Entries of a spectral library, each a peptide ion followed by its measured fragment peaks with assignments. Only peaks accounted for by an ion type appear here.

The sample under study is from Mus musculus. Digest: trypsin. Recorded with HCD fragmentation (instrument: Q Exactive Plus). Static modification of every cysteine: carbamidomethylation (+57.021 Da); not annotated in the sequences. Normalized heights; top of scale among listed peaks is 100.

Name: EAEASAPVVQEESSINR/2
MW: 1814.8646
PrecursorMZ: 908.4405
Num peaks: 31
169.133 3 internal-PV-CO
173.092 4 a2
175.118 13 y1
183.076 7 b2-H2O
197.128 4 internal-PV
201.086 20 b2
270.108 6 internal-EAS-H2O
272.123 6 internal-AEA
288.118 4 internal-EAS
289.160 3 y2
312.118 11 b3-H2O
330.129 10 b3
359.155 4 internal-AEAS
383.155 6 b4-H2O
401.166 3 b4
470.187 13 b5-H2O
541.223 6 b6-H2O
559.230 3 b6
576.309 7 y5
629.323 9 y11^2+
705.351 6 y6
834.394 8 y7
945.428 3 y8-NH3
962.451 15 y8
1061.520 18 y9
1160.586 4 y10
1240.620 5 y11-NH3
1257.641 100 y11
1328.679 15 y12
1415.710 16 y13
1486.751 5 y14
Confidence in the match: secure

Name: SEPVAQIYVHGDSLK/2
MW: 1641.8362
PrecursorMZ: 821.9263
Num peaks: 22
129.102 26 y1-H2O
147.112 24 y1
169.133 91 internal-PV-CO
189.087 27 a2
197.128 62 internal-PV
217.081 33 b2
268.165 49 internal-PVA
314.134 28 b3
347.228 19 y3
396.224 47 internal-PVAQ
509.309 18 internal-PVAQI
519.276 35 y5
615.827 22 y11^2+
656.334 77 y6
713.885 85 y13^2+
755.402 35 y7
918.466 100 y8
1031.548 64 y9
1142.584 26 y10-NH3
1159.611 45 y10
1230.646 99 y11
1426.763 26 y13
Confidence in the match: secure